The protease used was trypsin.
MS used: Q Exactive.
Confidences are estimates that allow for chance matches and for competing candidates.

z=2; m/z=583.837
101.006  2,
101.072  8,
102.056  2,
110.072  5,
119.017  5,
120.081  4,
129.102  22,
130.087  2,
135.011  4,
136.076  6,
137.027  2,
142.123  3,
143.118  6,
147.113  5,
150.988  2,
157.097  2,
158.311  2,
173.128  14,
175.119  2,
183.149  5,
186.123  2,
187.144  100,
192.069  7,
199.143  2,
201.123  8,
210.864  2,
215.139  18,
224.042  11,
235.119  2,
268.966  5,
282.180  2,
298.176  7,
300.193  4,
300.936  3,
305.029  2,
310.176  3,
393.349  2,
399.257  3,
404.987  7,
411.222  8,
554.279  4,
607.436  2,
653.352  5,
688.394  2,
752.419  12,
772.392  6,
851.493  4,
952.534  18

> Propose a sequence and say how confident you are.
TITVVVE[+14.0157]TYK
Chance of being right: 0.90

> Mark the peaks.
a(2) = 187.14 | y(1)-H2O = 129.10 | y(8) = 952.53 | b(2) = 215.14 | internal TV-CO = 173.13 | y(6) = 752.42 | y(3) = 411.22 | internal TV = 201.12 | b(3)-H2O = 298.18 | imm(Y) = 136.08 | y(1) = 147.11 | y(5) = 653.35 | y(7) = 851.49 | internal TVV = 300.19 | y(4) = 554.28 | y(2) = 310.18 | internal TVVV = 399.26 | y(1)-NH3 = 130.09 | internal TVV-H2O = 282.18 | internal VV = 199.14